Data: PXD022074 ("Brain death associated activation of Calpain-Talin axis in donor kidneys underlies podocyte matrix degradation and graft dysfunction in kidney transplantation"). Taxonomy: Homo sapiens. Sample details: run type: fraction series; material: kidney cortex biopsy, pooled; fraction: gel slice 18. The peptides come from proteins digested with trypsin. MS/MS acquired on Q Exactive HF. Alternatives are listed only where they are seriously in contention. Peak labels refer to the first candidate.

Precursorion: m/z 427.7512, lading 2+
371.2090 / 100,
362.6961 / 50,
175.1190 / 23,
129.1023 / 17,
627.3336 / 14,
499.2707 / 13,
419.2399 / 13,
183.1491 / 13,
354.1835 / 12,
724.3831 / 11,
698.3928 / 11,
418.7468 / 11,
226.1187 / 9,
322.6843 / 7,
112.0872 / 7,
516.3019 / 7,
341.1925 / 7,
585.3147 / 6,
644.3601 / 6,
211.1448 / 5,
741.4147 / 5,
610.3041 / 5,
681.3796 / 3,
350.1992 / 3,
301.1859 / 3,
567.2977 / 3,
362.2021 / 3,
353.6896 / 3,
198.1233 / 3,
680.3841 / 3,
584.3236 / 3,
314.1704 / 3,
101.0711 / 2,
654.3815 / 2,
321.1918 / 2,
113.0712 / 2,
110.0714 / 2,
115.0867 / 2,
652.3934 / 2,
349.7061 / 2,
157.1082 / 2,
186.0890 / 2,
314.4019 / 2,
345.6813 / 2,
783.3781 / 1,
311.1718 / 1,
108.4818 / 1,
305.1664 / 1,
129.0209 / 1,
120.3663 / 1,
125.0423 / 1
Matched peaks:
175.1190	y1
516.3019	y4
644.3601	y5
322.6843	y5 2+
741.4147	y6
371.2090	y6 2+
211.1448	b2
680.3841	b6
157.1082	y1-H2O
499.2707	y4-NH3
627.3336	y5-NH3
314.1704	y5-NH3 2+
724.3831	y6-NH3
362.6961	y6-NH3 2+
321.1918	b3-H2O
183.1491	a2
652.3934	a6
418.7468	prec-H2O 2+
419.2399	prec-NH3 2+
186.0890	int QG
198.1233	int PQ-CO
226.1187	int PQ
567.2977	int PQGQR
101.0711	immonium Q
112.0872	immonium R-NH3
What it could be:
1. LPQGQRR [90%]
Mods: none
Monoisotopic mass: 853.4882 Da
Matched intensity: 76%
Bond coverage: 4 of 6
From protein: Mitochondrial dicarboxylate carrier (SLC25A10, Q9UBX3)
Position in protein: 133-139